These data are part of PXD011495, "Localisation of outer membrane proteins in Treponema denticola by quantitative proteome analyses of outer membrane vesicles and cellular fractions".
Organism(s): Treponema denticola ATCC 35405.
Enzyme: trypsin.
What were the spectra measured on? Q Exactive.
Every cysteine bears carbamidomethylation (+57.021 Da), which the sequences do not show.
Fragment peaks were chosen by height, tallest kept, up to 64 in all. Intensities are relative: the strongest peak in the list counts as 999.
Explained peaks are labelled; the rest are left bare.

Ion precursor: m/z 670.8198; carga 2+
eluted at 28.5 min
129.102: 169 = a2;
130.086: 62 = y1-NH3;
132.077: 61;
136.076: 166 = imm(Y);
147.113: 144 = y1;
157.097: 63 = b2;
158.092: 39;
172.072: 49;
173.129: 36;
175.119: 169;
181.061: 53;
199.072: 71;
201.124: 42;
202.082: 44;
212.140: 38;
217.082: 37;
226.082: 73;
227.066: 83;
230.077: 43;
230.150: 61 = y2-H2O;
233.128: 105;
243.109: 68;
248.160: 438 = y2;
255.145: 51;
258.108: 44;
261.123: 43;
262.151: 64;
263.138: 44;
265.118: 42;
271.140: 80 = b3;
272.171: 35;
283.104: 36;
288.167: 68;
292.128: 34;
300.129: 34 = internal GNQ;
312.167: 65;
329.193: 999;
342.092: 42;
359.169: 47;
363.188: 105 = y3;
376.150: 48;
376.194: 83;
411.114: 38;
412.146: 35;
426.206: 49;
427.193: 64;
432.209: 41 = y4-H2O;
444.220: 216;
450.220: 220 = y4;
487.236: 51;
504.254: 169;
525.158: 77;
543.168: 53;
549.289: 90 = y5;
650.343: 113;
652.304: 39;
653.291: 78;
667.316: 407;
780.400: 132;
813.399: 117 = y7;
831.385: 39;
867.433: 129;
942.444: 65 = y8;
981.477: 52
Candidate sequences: {"VGNQEYTVSN(+0.98)TK": "secure, 99%"}
Mods: deamidation on N10 | Precursor error: -0.4 ppm | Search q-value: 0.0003 | Protein's organism: Treponema denticola